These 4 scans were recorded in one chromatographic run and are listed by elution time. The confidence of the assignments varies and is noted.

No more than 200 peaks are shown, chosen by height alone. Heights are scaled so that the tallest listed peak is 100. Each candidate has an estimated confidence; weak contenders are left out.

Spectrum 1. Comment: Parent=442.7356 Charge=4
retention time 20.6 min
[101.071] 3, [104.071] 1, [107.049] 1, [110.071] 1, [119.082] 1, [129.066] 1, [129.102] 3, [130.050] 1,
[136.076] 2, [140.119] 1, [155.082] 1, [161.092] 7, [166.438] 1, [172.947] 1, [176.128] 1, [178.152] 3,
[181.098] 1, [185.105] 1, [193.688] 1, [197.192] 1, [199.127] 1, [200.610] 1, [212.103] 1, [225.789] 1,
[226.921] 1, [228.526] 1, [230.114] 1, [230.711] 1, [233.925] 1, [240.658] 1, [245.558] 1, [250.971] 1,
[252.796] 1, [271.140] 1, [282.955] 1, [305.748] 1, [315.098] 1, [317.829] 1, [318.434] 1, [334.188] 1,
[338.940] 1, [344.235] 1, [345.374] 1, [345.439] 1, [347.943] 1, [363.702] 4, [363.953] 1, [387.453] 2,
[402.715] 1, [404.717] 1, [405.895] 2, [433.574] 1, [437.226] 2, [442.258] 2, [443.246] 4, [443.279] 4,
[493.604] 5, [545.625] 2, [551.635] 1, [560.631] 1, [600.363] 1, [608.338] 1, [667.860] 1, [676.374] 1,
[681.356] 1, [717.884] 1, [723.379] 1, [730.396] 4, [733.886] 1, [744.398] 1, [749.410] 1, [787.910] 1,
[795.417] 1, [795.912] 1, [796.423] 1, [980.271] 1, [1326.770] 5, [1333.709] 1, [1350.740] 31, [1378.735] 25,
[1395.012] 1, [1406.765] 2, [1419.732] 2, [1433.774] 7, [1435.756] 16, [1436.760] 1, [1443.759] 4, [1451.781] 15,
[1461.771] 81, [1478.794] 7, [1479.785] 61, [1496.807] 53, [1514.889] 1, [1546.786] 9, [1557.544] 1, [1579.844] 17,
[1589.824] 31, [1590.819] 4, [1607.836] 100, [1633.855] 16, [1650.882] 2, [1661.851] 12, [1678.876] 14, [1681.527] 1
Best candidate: RRKSSDRKGGSYTQAA [90%]
Theoretical neutral mass: 1766.9136 Da
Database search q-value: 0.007
Interpreted peaks:
| m/z | ion |
|---|---|
| 101.071 | Q immonium |
| 136.076 | Y immonium |
| 161.092 | y(2) |
| 212.103 | TQ-H2O internal |
| 230.114 | TQ internal |
| 271.140 | y(3)-H2O |
| 405.895 | b(11)³⁺ |
| 608.338 | b(11)²⁺ |
| 681.356 | b(12)-NH3²⁺ |
| 730.396 | b(6) |
| 795.417 | b(14)-H2O²⁺ |
| 795.912 | b(14)-H2O²⁺ iso1 |
| 1350.740 | a(12) |
| 1378.735 | b(12) |
| 1451.781 | a(13) |
| 1461.771 | b(13)-H2O |
| 1479.785 | b(13) |
| 1579.844 | a(14) |
| 1589.824 | b(14)-H2O |
| 1590.819 | b(14)-H2O iso1 |
| 1607.836 | b(14) |
| 1650.882 | a(15) |
| 1661.851 | b(15)-NH3 |
| 1678.876 | b(15) |

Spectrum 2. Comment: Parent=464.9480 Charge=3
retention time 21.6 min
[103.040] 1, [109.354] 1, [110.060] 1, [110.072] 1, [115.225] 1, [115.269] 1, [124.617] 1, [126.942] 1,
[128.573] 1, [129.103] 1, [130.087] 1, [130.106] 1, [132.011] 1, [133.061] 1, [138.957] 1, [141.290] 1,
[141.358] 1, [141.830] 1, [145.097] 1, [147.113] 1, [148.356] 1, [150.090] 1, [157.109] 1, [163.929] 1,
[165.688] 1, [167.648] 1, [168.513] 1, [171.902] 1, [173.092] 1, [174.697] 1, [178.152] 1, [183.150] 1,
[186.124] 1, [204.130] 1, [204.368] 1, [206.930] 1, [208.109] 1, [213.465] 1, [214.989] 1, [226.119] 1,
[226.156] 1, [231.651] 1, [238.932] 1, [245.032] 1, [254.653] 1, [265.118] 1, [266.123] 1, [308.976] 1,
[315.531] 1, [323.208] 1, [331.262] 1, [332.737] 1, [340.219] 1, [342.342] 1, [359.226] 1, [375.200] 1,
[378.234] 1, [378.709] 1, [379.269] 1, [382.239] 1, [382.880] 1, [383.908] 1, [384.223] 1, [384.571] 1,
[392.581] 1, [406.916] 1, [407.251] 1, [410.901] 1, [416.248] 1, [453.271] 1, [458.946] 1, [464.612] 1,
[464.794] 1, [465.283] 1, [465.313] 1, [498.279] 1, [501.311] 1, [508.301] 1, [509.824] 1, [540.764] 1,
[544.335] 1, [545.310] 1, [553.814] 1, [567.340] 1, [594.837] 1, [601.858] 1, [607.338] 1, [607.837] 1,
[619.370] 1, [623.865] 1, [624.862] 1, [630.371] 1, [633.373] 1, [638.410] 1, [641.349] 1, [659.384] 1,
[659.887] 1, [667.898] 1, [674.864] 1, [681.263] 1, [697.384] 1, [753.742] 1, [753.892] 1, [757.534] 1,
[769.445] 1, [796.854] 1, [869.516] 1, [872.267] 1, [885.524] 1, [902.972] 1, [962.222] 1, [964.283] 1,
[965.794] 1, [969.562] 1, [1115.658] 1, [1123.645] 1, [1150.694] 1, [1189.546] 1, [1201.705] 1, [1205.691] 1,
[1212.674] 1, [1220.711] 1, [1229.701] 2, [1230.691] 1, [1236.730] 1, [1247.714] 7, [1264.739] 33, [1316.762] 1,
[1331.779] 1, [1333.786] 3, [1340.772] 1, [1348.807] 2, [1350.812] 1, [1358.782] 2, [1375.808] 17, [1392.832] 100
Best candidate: RIHTVRVRGGNK [60%]
Interpreted peaks:
| m/z | ion |
|---|---|
| 110.072 | H immonium |
| 129.103 | y(1)-H2O |
| 130.087 | y(1)-NH3 |
| 130.106 | y(1)-H2O iso1 |
| 147.113 | y(1) |
| 204.130 | b(3)²⁺ |
| 254.653 | b(4)²⁺ |
| 375.200 | y(4) |
| 382.239 | b(6)²⁺ |
| 407.251 | b(3) |
| 458.946 | parent-H2O³⁺ |
| 501.311 | b(8)-NH3²⁺ |
| 508.301 | b(4) |
| 509.824 | b(8)²⁺ |
| 553.814 | y(10)-NH3²⁺ |
| 623.865 | b(11)²⁺ |
| 630.371 | y(6) |
| 769.445 | y(7)-NH3 |
| 885.524 | y(8) |
| 969.562 | y(9)-NH3 |
| 1115.658 | b(10)-NH3 |
| 1123.645 | y(10) |
| 1229.701 | b(11)-NH3 |
| 1236.730 | y(11) |
| 1392.832 | parent |

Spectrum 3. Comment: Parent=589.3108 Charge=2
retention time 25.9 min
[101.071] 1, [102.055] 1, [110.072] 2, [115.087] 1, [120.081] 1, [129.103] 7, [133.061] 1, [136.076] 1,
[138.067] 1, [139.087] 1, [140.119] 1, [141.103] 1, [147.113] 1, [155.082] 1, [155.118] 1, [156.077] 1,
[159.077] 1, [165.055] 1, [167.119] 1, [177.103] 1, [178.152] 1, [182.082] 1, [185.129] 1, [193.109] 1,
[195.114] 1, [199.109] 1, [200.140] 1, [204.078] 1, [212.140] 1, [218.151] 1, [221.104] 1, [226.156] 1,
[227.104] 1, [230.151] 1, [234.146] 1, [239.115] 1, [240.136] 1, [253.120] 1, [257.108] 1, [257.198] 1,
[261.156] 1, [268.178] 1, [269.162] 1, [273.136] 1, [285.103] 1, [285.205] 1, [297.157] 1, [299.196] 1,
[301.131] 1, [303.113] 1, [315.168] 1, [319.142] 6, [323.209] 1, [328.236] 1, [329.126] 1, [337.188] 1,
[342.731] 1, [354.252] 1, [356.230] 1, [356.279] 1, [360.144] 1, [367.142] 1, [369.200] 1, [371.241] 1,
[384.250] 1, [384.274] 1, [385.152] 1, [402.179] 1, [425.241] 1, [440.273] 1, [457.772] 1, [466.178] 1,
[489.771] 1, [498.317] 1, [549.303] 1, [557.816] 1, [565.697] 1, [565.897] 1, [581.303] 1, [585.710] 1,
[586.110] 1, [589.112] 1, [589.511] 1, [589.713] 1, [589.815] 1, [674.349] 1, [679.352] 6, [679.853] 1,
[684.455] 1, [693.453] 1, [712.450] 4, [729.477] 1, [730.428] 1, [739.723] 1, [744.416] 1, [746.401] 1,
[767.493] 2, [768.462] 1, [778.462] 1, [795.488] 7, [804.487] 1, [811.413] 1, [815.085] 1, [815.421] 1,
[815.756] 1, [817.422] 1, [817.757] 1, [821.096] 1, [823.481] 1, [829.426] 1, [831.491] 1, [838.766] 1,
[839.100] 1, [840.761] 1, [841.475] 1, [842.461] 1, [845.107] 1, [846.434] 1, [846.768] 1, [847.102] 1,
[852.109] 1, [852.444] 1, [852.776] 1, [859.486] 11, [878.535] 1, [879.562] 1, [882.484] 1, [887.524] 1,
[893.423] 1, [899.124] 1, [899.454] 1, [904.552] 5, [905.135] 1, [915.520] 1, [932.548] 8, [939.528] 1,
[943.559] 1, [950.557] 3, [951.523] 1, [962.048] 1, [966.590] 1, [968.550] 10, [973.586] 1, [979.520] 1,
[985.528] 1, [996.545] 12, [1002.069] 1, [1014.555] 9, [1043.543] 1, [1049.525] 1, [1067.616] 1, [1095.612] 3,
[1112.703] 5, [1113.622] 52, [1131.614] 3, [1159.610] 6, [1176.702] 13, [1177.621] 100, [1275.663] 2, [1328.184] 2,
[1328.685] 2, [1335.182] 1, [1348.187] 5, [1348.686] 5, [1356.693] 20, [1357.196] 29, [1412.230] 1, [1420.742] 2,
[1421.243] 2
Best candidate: KRVNTLM(ox)HY [90%]
Theoretical neutral mass: 1176.6074 Da
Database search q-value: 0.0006
Interpreted peaks:
| m/z | ion |
|---|---|
| 110.072 | H immonium |
| 136.076 | Y immonium |
| 182.082 | y(1) |
| 268.178 | b(2)-NH3 |
| 285.205 | b(2) |
| 301.131 | y(2)-H2O |
| 319.142 | y(2) |
| 356.279 | a(3) |
| 384.274 | b(3) |
| 402.179 | y(3)-CH4SO |
| 466.178 | y(3) |
| 489.771 | b(8)-H2O²⁺ |
| 498.317 | b(4) |
| 684.455 | a(6) |
| 712.450 | b(6) |
| 795.488 | b(7)-CH4SO |
| 829.426 | y(7)-CH4SO |
| 831.491 | a(7) |
| 841.475 | b(7)-H2O |
| 842.461 | b(7)-NH3 |
| 859.486 | b(7) |
| 893.423 | y(7) |
| 932.548 | b(8)-CH4SO |
| 968.550 | a(8) |
| 979.520 | b(8)-NH3 |
| 985.528 | y(8)-CH4SO |
| 996.545 | b(8) |
| 1049.525 | y(8) |
| 1177.621 | parent |

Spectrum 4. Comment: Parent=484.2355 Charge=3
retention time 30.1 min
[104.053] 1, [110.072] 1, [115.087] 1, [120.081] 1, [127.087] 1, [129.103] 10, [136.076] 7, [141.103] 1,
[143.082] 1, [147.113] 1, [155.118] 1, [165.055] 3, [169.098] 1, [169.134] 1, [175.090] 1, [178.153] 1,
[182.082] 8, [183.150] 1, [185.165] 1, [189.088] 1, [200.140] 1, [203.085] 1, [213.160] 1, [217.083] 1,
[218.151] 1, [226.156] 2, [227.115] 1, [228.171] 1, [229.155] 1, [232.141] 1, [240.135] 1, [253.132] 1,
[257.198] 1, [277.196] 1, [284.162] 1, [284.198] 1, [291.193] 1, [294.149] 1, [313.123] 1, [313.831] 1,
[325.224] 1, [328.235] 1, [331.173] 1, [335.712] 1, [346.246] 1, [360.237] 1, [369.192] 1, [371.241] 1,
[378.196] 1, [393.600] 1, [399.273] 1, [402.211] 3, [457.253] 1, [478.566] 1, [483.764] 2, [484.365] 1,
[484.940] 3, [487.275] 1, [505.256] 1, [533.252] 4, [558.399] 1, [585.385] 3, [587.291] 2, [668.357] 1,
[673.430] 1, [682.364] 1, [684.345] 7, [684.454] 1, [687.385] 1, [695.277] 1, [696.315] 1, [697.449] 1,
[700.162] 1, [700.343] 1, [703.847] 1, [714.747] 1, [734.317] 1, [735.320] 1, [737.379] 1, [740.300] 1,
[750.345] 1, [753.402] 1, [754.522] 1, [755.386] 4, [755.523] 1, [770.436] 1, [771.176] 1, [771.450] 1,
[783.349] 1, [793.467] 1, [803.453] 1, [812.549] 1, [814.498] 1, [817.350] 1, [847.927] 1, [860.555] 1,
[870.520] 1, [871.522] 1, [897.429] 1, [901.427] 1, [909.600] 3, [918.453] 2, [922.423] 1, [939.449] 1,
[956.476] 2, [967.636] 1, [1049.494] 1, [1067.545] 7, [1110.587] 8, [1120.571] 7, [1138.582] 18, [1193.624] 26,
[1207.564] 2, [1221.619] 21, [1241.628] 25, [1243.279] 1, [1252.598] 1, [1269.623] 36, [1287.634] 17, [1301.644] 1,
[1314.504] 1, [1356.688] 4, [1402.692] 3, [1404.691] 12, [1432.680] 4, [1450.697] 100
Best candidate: SRSAMYSRKAMY [99%]
Theoretical neutral mass: 1449.6857 Da
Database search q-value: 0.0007
Interpreted peaks:
| m/z | ion |
|---|---|
| 104.053 | M immonium |
| 136.076 | Y immonium |
| 182.082 | y(1) |
| 227.115 | b(2)-NH3 |
| 313.123 | y(2) |
| 331.173 | b(3) |
| 369.192 | y(6)-H2O²⁺ |
| 378.196 | y(6)²⁺ |
| 402.211 | b(4) |
| 478.566 | parent-NH3³⁺ |
| 505.256 | a(5) |
| 533.252 | b(5) |
| 668.357 | y(5) |
| 696.315 | b(6) |
| 737.379 | y(6)-H2O |
| 755.386 | y(6) |
| 783.349 | b(7) |
| 901.427 | y(7)-NH3 |
| 918.453 | y(7) |
| 922.423 | b(8)-NH3 |
| 939.449 | b(8) |
| 1049.494 | y(8) |
| 1067.545 | b(9) |
| 1110.587 | a(10) |
| 1120.571 | b(10)-H2O |
| 1138.582 | b(10) |
| 1207.564 | y(10) |
| 1241.628 | a(11) |
| 1252.598 | b(11)-NH3 |
| 1269.623 | b(11) |
| 1450.697 | parent |

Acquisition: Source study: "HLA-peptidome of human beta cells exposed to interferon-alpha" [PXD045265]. Species sampled: Homo sapiens. Recorded for this sample: strain: ECN90 beta-cell line; material: pancreatic beta cells; treatment: interferon-alpha; fraction: odd HPLC fractions pool. Prep note: protease digestion skipped. The mass spectrometer used for acquisition was Q Exactive HF.